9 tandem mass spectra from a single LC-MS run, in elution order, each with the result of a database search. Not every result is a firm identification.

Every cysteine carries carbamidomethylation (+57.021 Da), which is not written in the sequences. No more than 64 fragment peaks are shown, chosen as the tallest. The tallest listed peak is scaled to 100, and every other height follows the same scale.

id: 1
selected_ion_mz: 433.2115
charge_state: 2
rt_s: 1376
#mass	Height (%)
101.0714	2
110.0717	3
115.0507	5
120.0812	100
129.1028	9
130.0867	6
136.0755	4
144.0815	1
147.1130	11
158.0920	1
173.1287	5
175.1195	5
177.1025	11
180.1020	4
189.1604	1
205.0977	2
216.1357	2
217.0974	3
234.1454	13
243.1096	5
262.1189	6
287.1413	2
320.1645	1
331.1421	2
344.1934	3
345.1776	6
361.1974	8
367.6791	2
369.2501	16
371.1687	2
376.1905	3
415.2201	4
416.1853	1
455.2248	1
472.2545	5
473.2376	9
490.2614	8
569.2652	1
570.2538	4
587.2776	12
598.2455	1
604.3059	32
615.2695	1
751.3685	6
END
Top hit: GGFNQQSK (80%)
Peak identities: y1 147.1130; y2 234.1454; y4 490.2614; y5 604.3059; y6 751.3685; y6²⁺ 376.1905; b2 115.0507; b3 262.1189; y1-H2O 129.1028; y1-NH3 130.0867; y2-H2O 216.1357; y3-H2O 344.1934; y3-NH3 345.1776; y4-H2O 472.2545; y4-NH3 473.2376; y5-NH3 587.2776; y6-NH3²⁺ 367.6791; int. GF-CO 177.1025; int. GF 205.0977; int. NQ 243.1096; int. NQQ 371.1687; immonium Q 101.0714; immonium F 120.0812

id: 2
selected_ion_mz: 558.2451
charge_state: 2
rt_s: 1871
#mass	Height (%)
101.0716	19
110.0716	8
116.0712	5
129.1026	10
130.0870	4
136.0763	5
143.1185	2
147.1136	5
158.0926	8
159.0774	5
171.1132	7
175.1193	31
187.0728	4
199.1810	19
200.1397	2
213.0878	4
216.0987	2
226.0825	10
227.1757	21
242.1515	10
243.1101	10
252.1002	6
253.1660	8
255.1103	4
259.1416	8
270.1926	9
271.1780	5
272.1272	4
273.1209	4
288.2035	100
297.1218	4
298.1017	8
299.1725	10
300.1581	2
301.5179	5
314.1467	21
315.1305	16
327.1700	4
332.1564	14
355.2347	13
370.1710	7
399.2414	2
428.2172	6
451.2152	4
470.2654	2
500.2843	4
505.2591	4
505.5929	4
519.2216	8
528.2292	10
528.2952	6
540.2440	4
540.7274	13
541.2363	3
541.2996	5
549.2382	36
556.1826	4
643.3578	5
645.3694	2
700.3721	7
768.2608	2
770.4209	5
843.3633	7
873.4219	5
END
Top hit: no reliable match

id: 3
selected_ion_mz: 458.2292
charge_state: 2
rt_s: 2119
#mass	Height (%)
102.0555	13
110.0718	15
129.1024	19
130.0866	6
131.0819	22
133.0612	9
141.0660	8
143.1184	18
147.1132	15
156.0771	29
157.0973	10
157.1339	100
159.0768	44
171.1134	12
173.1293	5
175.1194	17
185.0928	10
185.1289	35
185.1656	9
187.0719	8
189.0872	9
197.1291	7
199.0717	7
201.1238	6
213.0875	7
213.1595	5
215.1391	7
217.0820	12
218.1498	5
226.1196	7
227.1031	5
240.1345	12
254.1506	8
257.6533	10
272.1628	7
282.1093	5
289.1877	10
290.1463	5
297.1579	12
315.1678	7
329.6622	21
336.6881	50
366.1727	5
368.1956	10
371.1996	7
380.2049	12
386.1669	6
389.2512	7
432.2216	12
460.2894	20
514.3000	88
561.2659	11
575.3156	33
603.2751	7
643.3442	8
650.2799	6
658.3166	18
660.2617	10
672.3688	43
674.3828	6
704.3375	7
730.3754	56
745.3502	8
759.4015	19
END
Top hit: GLSPEAADR (90%)
Explained intensity: 14%; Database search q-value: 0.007
Peak identities: y1 175.1194; y2 290.1463; y4 432.2216; y5 561.2659; y6 658.3166; y6²⁺ 329.6622; y7 745.3502; b2 171.1134; b3-H2O 240.1345; a2 143.1184; immonium E 102.0555

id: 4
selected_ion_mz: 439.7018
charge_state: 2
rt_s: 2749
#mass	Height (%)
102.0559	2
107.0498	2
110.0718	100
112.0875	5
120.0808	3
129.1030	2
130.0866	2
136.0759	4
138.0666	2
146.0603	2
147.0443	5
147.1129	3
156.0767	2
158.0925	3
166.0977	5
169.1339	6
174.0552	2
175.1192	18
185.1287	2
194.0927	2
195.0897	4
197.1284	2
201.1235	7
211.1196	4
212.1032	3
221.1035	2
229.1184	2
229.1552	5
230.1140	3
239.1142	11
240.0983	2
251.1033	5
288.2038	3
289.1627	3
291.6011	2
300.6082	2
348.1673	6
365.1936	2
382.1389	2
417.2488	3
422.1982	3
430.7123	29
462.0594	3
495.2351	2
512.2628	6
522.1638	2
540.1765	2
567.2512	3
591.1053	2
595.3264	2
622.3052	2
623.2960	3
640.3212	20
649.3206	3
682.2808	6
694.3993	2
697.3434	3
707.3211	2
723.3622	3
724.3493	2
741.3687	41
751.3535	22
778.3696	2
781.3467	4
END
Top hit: unknown

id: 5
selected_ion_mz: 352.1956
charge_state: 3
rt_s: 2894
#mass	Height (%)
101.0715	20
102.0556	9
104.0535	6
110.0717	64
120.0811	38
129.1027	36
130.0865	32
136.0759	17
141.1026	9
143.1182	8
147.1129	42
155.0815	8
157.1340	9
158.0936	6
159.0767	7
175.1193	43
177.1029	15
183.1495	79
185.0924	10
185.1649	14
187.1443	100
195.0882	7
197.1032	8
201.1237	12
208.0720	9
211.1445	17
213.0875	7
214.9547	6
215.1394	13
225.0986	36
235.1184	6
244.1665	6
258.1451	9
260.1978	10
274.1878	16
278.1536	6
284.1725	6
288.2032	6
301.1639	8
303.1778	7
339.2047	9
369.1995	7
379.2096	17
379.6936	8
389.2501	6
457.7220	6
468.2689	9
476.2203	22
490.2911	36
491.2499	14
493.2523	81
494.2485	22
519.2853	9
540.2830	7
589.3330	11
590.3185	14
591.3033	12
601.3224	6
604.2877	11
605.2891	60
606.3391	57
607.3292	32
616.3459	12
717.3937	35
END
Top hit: LSHPATFGPK (55%)
Peak identities: y1 147.1129; y2 244.1665; y7 717.3937; b2 201.1237; y1-H2O 129.1027; y1-NH3 130.0865; immonium H 110.0717; immonium F 120.0811

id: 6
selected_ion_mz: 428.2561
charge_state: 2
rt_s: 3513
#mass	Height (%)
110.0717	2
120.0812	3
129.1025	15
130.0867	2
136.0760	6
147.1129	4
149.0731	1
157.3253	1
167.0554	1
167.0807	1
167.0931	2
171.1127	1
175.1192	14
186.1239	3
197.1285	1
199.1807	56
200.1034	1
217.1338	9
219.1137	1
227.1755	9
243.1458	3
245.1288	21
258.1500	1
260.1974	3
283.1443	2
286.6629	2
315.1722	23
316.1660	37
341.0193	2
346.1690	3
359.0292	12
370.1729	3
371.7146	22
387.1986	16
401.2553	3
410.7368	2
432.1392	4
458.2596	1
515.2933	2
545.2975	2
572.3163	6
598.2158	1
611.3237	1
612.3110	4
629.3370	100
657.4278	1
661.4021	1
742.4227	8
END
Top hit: LLNKDPR (40%); alternatively LINKDPR (40%)
Peak identities under the best match: y1 175.1192; y3 387.1986; y4 515.2933; y4²⁺ 258.1500; y5 629.3370; y5²⁺ 315.1722; y6 742.4227; y6²⁺ 371.7146; b2 227.1755; y3-NH3 370.1729; y5-H2O 611.3237; y5-NH3 612.3110; a2 199.1807; int. NK 243.1458

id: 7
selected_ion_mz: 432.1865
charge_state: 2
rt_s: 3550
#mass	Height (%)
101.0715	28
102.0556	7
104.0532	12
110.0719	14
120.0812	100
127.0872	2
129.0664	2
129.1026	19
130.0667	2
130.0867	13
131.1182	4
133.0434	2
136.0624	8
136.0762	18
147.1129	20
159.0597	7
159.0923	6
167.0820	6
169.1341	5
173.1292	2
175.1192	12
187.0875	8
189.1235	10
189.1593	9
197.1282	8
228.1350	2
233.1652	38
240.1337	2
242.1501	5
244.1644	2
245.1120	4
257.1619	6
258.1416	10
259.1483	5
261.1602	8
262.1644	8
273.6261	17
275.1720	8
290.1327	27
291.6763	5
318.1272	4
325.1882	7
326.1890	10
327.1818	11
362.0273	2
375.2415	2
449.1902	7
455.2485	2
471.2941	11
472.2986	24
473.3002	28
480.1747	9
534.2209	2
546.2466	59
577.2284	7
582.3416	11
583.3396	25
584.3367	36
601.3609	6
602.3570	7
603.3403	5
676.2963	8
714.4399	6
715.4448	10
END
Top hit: not identified

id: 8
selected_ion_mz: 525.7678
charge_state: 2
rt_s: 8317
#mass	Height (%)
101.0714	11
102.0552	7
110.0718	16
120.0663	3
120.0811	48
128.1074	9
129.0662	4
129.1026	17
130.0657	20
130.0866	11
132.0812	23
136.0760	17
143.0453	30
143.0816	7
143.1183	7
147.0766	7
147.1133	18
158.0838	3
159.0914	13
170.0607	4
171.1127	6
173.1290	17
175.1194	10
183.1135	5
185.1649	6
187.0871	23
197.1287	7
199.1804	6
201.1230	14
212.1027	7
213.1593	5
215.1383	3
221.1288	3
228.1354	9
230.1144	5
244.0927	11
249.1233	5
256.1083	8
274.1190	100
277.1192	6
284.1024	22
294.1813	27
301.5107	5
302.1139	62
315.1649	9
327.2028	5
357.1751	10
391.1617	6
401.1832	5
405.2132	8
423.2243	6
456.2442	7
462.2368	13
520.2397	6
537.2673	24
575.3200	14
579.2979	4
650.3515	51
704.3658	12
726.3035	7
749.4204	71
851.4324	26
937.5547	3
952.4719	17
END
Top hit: DWVLNEFK (95%)
Explained intensity: 60%; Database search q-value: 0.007
Peak identities: y1 147.1133; y2 294.1813; y3 423.2243; y4 537.2673; y5 650.3515; y6 749.4204; b2 302.1139; b3 401.1832; y1-H2O 129.1026; y1-NH3 130.0866; y3-H2O 405.2132; y4-NH3 520.2397; b2-H2O 284.1024; a2 274.1190; int. VL-CO 185.1649; int. VL 213.1593; int. LN 228.1354; int. NE 244.0927; int. EF-CO 249.1233; int. EF 277.1192; int. VLN 327.2028; int. LNE 357.1751; int. NEF 391.1617; int. VLNE 456.2442; immonium E 102.0552; immonium F 120.0811; immonium W 159.0914

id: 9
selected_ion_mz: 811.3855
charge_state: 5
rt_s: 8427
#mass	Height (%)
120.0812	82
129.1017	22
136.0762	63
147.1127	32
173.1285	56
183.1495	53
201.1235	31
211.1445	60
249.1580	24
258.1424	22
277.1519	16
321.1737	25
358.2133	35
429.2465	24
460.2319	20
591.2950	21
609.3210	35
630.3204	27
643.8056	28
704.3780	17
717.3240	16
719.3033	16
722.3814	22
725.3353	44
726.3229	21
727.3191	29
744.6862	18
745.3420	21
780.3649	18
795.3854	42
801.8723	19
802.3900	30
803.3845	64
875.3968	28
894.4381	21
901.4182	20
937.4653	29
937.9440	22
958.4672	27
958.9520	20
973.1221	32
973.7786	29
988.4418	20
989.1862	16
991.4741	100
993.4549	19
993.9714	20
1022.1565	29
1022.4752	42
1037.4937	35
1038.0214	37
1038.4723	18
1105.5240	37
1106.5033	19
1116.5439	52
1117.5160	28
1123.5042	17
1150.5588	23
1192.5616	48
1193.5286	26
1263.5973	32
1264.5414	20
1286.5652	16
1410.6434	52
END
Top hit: no peptide assigned

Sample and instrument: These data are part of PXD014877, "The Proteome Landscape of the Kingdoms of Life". A survey of the proteomes of about 100 taxonomically diverse organisms from all kingdoms of life (bacteria, archaea, protists, fungi, plants, animals), measured with one standardized workflow using a microstructured chromatography column. Eukaryotic digests were split into 8 high-pH reversed-phase fractions, while prokaryotes were measured as single runs. The data are used to compare proteome composition across species and to train peptide property prediction. Automated in-StageTip (PreOmics iST) lysis, reduction and alkylation at 95 °C, trypsin/LysC digestion; eukaryotic peptides fractionated into 8 high-pH reversed-phase fractions; nanoLC on uPAC micropillar columns, label-free DDA on Q Exactive HF-X. The sample: organism: Gallus gallus; fraction: high-pH fraction 7. The proteins were cleaved with trypsin. Fragmentation was carried out by HCD.